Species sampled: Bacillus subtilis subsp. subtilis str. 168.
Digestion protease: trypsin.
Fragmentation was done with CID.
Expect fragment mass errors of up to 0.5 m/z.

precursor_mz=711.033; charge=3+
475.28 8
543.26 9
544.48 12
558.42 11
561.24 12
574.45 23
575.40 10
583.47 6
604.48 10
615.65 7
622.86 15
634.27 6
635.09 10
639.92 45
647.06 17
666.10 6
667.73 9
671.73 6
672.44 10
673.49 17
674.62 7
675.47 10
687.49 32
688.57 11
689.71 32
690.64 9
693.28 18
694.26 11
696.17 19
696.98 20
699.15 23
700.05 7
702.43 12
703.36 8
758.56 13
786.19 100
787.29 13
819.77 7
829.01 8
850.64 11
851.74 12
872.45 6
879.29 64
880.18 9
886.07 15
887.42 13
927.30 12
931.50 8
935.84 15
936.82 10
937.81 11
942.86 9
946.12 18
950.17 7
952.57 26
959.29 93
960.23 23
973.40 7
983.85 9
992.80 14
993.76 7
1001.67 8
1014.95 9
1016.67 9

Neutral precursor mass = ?
Taking the proton mass 1.00728 off the m/z and then multiplying by 3 gives 2130.077 Da.

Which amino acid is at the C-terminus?
K, lysine.

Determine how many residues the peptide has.
The peptide has 19 residues.

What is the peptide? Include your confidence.
LTC[+57.0215]GEPGRMIEEAIVNLTK [0.99]

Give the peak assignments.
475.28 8 y_4
543.26 9 b_5-H2O
544.48 12 unassigned
558.42 11 b_10^2+
561.24 12 b_5
574.45 23 y_5
575.40 10 y_5 iso1
583.47 6 unassigned
604.48 10 unassigned
615.65 7 unassigned
622.86 15 b_11^2+
634.27 6 unassigned
635.09 10 unassigned
639.92 45 y_17^3+
647.06 17 unassigned
666.10 6 unassigned
667.73 9 unassigned
671.73 6 unassigned
672.44 10 unassigned
673.49 17 unassigned
674.62 7 unassigned
675.47 10 unassigned
687.49 32 y_6
688.57 11 y_6 iso1
689.71 32 unassigned
690.64 9 unassigned
693.28 18 unassigned
694.26 11 unassigned
696.17 19 unassigned
696.98 20 unassigned
699.15 23 unassigned
700.05 7 unassigned
702.43 12 unassigned
703.36 8 unassigned
758.56 13 y_7
786.19 100 y_14^2+
787.29 13 unassigned
819.77 7 unassigned
829.01 8 b_15^2+
850.64 11 y_15^2+
851.74 12 unassigned
872.45 6 unassigned
879.29 64 y_16^2+
880.18 9 unassigned
886.07 15 b_16^2+
887.42 13 y_8
927.30 12 unassigned
931.50 8 unassigned
935.84 15 unassigned
936.82 10 unassigned
937.81 11 unassigned
942.86 9 unassigned
946.12 18 unassigned
950.17 7 y_17-H2O^2+
952.57 26 unassigned
959.29 93 y_17^2+
960.23 23 unassigned
973.40 7 unassigned
983.85 9 unassigned
992.80 14 unassigned
993.76 7 unassigned
1001.67 8 unassigned
1014.95 9 unassigned
1016.67 9 y_9

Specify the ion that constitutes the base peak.
m/z: 786.19 | Ion: y_14^2+ | Description: the last 14 residues (PGRMIEEAIVNLTK), charge 2+

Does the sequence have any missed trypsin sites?
Missed cleavage count: 1; located after R8.

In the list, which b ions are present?
b5, b10, b11, b15 and b16.

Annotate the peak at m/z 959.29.
It is y_17^2+ at m/z 959.29: the last 17 residues (CGEPGRMIEEAIVNLTK), charge 2+.